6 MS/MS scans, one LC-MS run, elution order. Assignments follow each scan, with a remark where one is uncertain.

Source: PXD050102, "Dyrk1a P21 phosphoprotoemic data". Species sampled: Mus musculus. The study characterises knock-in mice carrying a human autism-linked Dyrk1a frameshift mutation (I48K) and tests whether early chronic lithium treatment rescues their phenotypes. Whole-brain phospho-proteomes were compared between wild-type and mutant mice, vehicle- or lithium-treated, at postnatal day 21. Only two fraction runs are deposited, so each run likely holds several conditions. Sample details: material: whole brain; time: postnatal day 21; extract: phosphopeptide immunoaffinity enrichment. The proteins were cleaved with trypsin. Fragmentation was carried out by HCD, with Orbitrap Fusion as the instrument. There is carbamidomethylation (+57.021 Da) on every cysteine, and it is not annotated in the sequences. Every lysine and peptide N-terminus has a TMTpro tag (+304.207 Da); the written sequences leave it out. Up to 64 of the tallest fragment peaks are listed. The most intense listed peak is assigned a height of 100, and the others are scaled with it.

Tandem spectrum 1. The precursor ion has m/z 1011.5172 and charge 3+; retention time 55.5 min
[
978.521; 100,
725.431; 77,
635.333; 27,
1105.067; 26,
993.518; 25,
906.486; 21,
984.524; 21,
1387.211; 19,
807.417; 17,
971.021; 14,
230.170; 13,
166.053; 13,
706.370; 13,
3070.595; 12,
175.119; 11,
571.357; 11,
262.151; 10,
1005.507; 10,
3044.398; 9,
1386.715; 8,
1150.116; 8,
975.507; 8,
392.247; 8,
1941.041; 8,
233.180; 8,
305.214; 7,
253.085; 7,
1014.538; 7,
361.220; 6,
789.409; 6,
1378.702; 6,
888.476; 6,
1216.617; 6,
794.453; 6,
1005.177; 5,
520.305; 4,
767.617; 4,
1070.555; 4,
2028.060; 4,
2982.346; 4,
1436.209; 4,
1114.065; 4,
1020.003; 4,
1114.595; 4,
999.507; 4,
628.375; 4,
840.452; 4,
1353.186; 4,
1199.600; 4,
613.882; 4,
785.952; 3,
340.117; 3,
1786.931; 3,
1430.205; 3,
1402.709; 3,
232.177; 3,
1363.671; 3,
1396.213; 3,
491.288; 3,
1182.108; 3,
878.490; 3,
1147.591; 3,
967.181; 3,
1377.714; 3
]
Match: SQDATVSPGSEQSEKS(+79.97)PGPIVSR selected as M+1
Confidence: secure, 99%
Also possible: none found
Intensity explained: 73%; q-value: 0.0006; Protein's organism: Mus musculus; Observed mass: 3031.530 Da (M+1 peak)
Ion assignments: {"175.119": "y1+", "262.151": "y2+", "305.214": "tag ion", "361.220": "y3+", "392.247": "b1+", "520.305": "b2+", "571.357": "y5+", "613.882": "y9-H3PO4++", "628.375": "y6+", "635.333": "b3+", "706.370": "b4+", "725.431": "y7+", "785.952": "y12-H3PO4++", "789.409": "b5-H2O+", "794.453": "y8-H3PO4+", "807.417": "b5+", "878.490": "a6+", "888.476": "b6-H2O+", "906.486": "b6+", "971.021": "y16-H3PO4++", "975.507": "b7-H2O+", "978.521": "p-H3PO4+++", "993.518": "b7+", "1005.177": "p-H2O+++", "1005.507": "p-NH3+++", "1014.538": "y17-H3PO4++", "1020.003": "y16++", "1070.555": "b15++", "1105.067": "b16-H3PO4++", "1114.595": "y19-H3PO4++", "1147.591": "b9+", "1150.116": "y20-H3PO4++", "1182.108": "b18-H3PO4++", "1216.617": "b10-H2O+", "1363.671": "b11+", "1941.041": "y16-H3PO4+", "2028.060": "y17-H3PO4+"}

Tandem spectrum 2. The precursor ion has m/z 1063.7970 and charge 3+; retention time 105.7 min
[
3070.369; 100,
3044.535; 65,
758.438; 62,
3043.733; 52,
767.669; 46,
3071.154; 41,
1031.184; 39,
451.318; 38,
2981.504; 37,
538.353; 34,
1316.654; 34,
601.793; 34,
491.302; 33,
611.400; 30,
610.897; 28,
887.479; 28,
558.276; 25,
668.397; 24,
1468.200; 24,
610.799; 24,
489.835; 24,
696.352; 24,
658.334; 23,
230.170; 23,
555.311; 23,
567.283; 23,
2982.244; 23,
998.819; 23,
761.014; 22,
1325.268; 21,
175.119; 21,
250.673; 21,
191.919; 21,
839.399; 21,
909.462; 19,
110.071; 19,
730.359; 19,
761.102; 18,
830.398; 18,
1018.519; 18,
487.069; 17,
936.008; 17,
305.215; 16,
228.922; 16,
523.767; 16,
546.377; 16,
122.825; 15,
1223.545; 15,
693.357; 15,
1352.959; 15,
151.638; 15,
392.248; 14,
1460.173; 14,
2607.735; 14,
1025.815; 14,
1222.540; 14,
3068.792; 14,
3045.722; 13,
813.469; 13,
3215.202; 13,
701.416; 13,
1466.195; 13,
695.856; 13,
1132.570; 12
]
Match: SYIGS(+79.97)N(+0.98)HS(+79.97)SLGSMSPSNMEGYSK
Confidence: probable, 85%
Also possible: none found
Intensity explained: 27%; Protein's organism: Mus musculus; Observed mass: 3188.369 Da
Ion assignments: {"110.071": "H immonium", "305.215": "tag ion", "392.248": "b1+", "451.318": "y1+", "523.767": "b7-H3PO4++", "538.353": "y2+", "555.311": "b2+", "558.276": "y7-NH3++", "601.793": "y8-NH3++", "668.397": "b3+", "701.416": "y3+", "758.438": "y4+", "887.479": "y5+", "909.462": "b6-H3PO4+", "1018.519": "y6+", "1132.570": "y7+", "1316.654": "y9+"}

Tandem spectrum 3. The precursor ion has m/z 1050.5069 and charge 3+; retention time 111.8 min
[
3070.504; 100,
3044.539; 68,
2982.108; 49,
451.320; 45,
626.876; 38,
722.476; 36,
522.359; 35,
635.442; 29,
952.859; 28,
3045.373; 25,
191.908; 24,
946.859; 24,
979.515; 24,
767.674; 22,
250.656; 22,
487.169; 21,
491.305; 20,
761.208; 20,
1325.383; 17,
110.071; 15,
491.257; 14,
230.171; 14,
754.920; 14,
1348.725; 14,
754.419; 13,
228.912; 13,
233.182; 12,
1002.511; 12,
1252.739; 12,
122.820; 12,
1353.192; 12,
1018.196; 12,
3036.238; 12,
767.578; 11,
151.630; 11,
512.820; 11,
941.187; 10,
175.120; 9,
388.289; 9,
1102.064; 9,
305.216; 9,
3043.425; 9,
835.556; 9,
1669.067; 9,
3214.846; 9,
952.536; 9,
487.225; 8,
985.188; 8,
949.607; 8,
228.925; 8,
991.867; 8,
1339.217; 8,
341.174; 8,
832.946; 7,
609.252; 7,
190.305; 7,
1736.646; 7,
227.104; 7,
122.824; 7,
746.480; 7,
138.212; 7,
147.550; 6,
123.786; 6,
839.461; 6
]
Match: KSAELDAS(+79.97)DSSS(+79.97)S(+79.97)SNLSLAK
Confidence: outside chance, 10%
Also possible: KSAELDAS(+79.97)DSSSS(+79.97)S(+79.97)NLSLAK (outside chance, 10%); KSAELDAS(+79.97)DSSS(+79.97)SS(+79.97)NLSLAK (outside chance, 10%); KSAELDAS(+79.97)DSS(+79.97)S(+79.97)SSNLSLAK (outside chance, 10%)
Observed mass: 3148.499 Da
Ion assignments for the first candidate: {"305.216": "tag ion", "451.320": "y1+", "512.820": "b4++", "522.359": "y2+", "626.876": "b6++", "635.442": "y3+", "722.476": "y4+", "754.419": "b9-H3PO4++", "754.920": "b9-H3PO4++ iso1", "835.556": "y5+", "949.607": "y6+", "1252.739": "b6+"}

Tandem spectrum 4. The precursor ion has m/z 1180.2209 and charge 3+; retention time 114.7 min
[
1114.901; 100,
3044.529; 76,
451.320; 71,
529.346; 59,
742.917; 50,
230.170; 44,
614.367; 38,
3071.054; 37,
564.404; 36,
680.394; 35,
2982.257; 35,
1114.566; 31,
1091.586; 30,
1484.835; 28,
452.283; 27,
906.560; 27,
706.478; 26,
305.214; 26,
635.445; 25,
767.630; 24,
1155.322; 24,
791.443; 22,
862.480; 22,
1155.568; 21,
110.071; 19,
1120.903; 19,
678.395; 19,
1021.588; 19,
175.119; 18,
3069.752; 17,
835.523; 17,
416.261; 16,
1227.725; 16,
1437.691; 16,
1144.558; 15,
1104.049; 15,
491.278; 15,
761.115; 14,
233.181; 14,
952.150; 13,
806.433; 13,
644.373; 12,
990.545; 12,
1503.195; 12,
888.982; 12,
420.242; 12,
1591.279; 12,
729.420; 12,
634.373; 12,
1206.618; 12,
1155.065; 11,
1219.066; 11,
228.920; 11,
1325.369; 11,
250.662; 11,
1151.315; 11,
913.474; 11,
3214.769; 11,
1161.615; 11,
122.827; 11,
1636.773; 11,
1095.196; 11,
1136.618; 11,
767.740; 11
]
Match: FIDKDQQ(+0.98)PS(+79.97)GS(+79.97)EGEDDDAEAALK
Confidence: probable, 85%
Also possible: none found
Intensity explained: 34%; Protein's organism: Mus musculus; Observed mass: 3537.641 Da
Ion assignments: {"305.214": "tag ion", "451.320": "y1+", "452.283": "b1+", "564.404": "y2+", "614.367": "b5++", "635.445": "y3+", "678.395": "b6++", "680.394": "b3+", "706.478": "y4+", "742.917": "b7++", "791.443": "b8++", "835.523": "y5+", "906.560": "y6+", "1021.588": "y7+", "1136.618": "y8+", "1227.725": "b5+", "1484.835": "b7+"}

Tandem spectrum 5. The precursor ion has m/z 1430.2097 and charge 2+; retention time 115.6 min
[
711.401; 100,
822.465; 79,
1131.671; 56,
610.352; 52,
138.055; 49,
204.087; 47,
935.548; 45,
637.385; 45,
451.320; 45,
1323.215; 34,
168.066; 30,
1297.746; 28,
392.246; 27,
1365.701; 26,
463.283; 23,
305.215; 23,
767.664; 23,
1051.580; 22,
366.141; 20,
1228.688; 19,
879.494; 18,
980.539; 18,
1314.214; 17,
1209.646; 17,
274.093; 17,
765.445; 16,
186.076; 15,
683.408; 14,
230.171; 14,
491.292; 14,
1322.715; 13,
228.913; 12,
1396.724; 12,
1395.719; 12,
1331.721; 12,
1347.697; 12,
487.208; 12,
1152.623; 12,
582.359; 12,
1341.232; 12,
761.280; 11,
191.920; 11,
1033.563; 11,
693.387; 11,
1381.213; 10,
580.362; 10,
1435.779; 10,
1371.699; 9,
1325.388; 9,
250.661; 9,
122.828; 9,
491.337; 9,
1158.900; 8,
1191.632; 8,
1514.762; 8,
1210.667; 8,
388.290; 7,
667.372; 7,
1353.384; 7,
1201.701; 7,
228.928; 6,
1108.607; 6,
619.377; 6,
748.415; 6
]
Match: SAFTPATATGSS(+79.97)PS(+79.97)PVLGQGEK selected as M+1
Confidence: probable, 95%
Also possible: none found
Intensity explained: 59%; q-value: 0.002; Protein's organism: Mus musculus; Observed mass: 2858.405 Da (M+1 peak)
Ion assignments: {"305.215": "tag ion", "392.246": "b1+", "451.320": "y1+", "463.283": "b2+", "580.362": "y2+", "582.359": "a3+", "610.352": "b3+", "619.377": "y3-H2O+", "637.385": "y3+", "683.408": "a4+", "693.387": "b4-H2O+", "711.401": "b4+", "748.415": "y4-NH3+", "765.445": "y4+", "822.465": "y5+", "879.494": "b6+", "935.548": "y6+", "980.539": "b7+", "1033.563": "b8-H2O+", "1051.580": "b8+", "1131.671": "y8+", "1152.623": "b9+", "1191.632": "b10-H2O+", "1209.646": "b10+", "1297.746": "y10-H3PO4+", "1365.701": "b12-H3PO4+", "1395.719": "y10+", "1396.724": "y10+ iso1"}

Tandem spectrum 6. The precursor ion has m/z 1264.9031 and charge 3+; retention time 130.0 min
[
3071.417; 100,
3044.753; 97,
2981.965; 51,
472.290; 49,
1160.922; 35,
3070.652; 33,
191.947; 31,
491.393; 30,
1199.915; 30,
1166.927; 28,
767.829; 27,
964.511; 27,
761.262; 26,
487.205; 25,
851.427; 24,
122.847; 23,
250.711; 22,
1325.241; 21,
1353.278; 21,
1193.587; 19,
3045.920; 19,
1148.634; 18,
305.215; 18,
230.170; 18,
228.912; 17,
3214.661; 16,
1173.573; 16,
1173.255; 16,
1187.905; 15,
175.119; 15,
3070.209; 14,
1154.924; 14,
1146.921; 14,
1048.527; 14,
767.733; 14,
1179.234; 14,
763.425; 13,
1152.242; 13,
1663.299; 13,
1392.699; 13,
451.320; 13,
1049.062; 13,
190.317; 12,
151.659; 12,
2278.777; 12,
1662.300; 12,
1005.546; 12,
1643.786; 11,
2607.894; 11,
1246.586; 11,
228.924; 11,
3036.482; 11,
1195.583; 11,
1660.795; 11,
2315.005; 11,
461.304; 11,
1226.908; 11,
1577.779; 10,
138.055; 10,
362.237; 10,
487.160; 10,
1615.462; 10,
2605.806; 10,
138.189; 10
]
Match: GVTSNTS(+79.97)DS(+79.97)ESS(+79.97)SKGQEDAILSYEPVTR
Confidence: outside chance, 25%
Also possible: GVTSNT(+79.97)SDS(+79.97)ESS(+79.97)SKGQEDAILSYEPVTR (outside chance, 20%); GVTSNTS(+79.97)DS(+79.97)ES(+79.97)SSKGQEDAILSYEPVTR (outside chance, 20%); GVTSNT(+79.97)SDS(+79.97)ES(+79.97)SSKGQEDAILSYEPVTR (outside chance, 15%)
Observed mass: 3791.687 Da
Ion assignments for the first candidate: {"175.119": "y1+", "305.215": "tag ion", "362.237": "b1+", "461.304": "b2+", "472.290": "y4+", "763.425": "b5+", "851.427": "y7+", "964.511": "y8+", "1005.546": "y15++", "1048.527": "b8-H3PO4+", "1049.062": "y16++", "1148.634": "y10+", "1392.699": "y12+", "1577.779": "y14+"}